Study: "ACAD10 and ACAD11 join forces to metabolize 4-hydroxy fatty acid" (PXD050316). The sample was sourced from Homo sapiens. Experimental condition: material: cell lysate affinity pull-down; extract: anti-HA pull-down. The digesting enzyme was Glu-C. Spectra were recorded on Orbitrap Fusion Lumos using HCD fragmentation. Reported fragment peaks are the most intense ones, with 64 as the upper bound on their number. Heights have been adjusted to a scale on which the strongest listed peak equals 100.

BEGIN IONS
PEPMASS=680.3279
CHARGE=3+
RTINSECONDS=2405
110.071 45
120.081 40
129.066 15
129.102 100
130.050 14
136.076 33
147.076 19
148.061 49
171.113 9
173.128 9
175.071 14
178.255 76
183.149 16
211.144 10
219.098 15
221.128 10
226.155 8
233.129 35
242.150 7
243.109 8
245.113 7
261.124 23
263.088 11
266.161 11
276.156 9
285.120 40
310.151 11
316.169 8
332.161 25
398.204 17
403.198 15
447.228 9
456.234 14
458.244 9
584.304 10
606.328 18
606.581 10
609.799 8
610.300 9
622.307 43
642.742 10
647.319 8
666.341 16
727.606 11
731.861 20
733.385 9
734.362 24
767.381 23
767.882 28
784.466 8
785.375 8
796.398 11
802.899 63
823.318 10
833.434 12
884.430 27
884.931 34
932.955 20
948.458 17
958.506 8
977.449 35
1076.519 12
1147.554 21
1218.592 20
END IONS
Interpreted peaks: 130.050 (y1-18), 136.076 (immonium Y), 147.076 (a2), 148.061 (y1), 175.071 (b2), 276.156 (y2), 316.169 (int. AML), 332.161 (int. PYA), 403.198 (int. PYAA), 609.799 (y11^2), 610.300 (y11^2+i), 622.307 (y17^3), 647.319 (int. PYAAML), 666.341 (y12^2), 731.861 (y13^2), 734.362 (y6), 767.381 (y14^2), 767.882 (y14^2+i), 802.899 (y15^2), 833.434 (y7), 884.430 (y16^2), 884.931 (y16^2+i), 932.955 (y17^2), 948.458 (y8), 1076.519 (y9), 1147.554 (y10), 1218.592 (y11)
Suggested sequence: SSPYAAMLAAQDVAQRCKE - 0.99
Chemical formula: C85H139N25O29S2; Calculated monoisotopic mass: 2037.9612 Da; Mass error: +0.3 ppm; Share of listed intensity explained: 46%; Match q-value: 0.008; Precursor neutral mass: 2037.962 Da